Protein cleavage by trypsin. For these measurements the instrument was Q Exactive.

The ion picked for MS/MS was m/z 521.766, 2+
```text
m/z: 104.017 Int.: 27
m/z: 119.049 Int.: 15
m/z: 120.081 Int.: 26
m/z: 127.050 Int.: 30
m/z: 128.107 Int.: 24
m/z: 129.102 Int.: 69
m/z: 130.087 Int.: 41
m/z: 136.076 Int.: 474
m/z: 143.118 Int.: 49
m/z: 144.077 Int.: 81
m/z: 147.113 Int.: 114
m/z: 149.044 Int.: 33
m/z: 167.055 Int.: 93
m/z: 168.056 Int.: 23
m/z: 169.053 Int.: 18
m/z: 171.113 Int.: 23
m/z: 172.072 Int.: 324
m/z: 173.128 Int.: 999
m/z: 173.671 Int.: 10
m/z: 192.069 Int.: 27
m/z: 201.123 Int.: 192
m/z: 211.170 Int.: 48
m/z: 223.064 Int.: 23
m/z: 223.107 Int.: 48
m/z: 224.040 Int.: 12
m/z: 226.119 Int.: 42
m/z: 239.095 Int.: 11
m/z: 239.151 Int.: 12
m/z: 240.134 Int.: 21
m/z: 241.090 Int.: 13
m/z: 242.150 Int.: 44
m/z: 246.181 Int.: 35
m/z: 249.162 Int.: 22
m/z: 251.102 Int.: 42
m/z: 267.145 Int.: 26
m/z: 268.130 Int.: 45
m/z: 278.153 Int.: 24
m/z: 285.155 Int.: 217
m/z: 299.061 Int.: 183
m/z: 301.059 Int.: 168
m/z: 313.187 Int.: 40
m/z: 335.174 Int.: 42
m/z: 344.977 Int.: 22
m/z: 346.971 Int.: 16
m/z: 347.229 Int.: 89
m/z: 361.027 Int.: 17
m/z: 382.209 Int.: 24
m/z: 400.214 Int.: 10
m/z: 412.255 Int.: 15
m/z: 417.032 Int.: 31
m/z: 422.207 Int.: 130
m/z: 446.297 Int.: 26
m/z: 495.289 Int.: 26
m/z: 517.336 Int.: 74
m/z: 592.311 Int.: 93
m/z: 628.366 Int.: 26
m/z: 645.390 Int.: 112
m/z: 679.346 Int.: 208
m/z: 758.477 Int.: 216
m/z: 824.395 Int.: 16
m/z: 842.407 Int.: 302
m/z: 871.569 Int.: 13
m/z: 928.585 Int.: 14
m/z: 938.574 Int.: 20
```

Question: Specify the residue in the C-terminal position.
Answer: The residue is lysine (K).

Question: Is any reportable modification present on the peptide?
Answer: No, nothing to report.

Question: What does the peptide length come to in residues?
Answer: The peptide has 10 residues.

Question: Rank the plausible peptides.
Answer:
* SLYSGISGMK	99%

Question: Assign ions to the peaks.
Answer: 129.102 y1-H2O, 130.087 y1-NH3, 136.076 imm Y, 143.118 GI-CO internal, 147.113 y1, 171.113 GI internal, 173.128 a2, 201.123 b2, 223.107 YS-CO internal, 251.102 YS internal, 278.153 y2, 335.174 y3, 422.207 y4, 592.311 y6, 679.346 y7, 824.395 y8-H2O, 842.407 y8